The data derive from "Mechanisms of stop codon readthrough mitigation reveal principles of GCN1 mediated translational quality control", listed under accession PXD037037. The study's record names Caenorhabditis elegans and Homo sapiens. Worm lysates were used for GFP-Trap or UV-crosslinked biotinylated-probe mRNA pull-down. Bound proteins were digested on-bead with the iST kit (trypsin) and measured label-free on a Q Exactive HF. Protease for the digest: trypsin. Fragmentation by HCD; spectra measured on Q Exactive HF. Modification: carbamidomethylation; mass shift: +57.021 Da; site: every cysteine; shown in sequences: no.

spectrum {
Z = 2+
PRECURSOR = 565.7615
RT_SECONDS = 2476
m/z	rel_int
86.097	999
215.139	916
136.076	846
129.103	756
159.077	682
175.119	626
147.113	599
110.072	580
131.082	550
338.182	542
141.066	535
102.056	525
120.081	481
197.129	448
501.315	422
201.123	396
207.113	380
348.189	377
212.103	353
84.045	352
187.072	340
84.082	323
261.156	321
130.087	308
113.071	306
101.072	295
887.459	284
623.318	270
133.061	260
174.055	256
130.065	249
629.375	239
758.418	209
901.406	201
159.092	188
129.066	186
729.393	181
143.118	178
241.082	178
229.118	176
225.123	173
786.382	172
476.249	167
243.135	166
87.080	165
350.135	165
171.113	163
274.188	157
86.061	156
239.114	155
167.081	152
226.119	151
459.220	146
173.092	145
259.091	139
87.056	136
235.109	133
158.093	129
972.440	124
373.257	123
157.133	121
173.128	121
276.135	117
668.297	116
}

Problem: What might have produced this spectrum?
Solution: GTADYFQSNK (99%)

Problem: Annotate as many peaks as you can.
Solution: 84.05 = immonium Q-17; 84.08 = immonium K-17; 87.06 = immonium N; 101.07 = immonium Q; 120.08 = immonium F; 129.10 = y1-18; 130.09 = y1-17; 131.08 = a2; 136.08 = immonium Y; 141.07 = b2-18; 147.11 = y1; 159.08 = b2; 212.10 = b3-18; 261.16 = y2; 348.19 = y3; 350.14 = int. ADY; 459.22 = y4-17; 476.25 = y4; 623.32 = y5; 786.38 = y6; 901.41 = y7; 972.44 = y8

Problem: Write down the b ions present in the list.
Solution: b2.

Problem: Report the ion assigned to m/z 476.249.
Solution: The m/z 476.249 peak is y4, meaning the last 4 residues (QSNK), charge 1+.